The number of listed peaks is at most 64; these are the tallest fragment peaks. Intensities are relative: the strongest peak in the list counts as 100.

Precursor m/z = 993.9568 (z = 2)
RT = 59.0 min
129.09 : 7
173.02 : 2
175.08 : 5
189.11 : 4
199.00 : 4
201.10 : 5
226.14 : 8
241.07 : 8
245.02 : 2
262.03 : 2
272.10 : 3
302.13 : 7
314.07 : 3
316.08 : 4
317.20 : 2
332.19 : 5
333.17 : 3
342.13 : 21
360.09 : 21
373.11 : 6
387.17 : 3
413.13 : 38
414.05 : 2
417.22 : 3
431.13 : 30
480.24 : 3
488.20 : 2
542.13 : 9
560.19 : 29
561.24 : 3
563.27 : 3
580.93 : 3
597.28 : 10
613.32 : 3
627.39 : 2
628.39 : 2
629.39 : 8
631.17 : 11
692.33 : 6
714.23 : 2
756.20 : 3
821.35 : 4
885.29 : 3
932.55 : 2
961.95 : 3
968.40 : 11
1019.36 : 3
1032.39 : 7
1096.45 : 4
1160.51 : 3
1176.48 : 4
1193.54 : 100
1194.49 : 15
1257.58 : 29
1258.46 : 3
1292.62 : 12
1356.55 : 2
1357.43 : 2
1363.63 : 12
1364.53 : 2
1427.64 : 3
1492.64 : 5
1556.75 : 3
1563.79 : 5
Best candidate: (+42.01)-TDTAEAVPKFEEM(+15.99)FASR
Confidence: 99%
PTMs: acetylation on the N-terminus and oxidation on M13
Chemical formula: C86H131N21O31S
Calculated monoisotopic mass: 1985.9041 Da
Backbone bonds with an ion: 14 of 16
Protein's organism: Homo sapiens
Neutral mass: 1985.899 Da
Residues the ladder does not order: T1-T3
Annotation: 413.13 -> b4-H2O | 431.13 -> b4 | 1257.58 -> y10 | 560.19 -> b5 | 342.13 -> b3-H2O | 360.09 -> b3 | 631.17 -> b6 | 542.13 -> b5-H2O | 241.07 -> b2-H2O | 629.39 -> y10 2+ | 1032.39 -> y8 | 332.19 -> a3 | 175.08 -> y1 | 316.08 -> y3-NH3 | 1160.51 -> y9 | 480.24 -> y4 | 561.24 -> b5 isotope | 1258.46 -> y10 isotope | 885.29 -> y7 | 1427.64 -> y12 | 613.32 -> b6-H2O | 756.20 -> y6 | 1556.75 -> y13 | 333.17 -> y3 | 580.93 -> y9 2+ | 627.39 -> y5 | 1356.55 -> y11 | 262.03 -> y2 | 1357.43 -> y11 isotope | 714.23 -> y12 2+ | 414.05 -> b4-H2O isotope | 245.02 -> y2-NH3

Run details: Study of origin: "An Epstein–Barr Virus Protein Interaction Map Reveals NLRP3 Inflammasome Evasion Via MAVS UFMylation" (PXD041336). The sample comes from Homo sapiens. The sample was digested using trypsin. How were the spectra acquired? On Orbitrap Fusion Lumos, using HCD. Expect fragment mass errors of up to 0.5 m/z.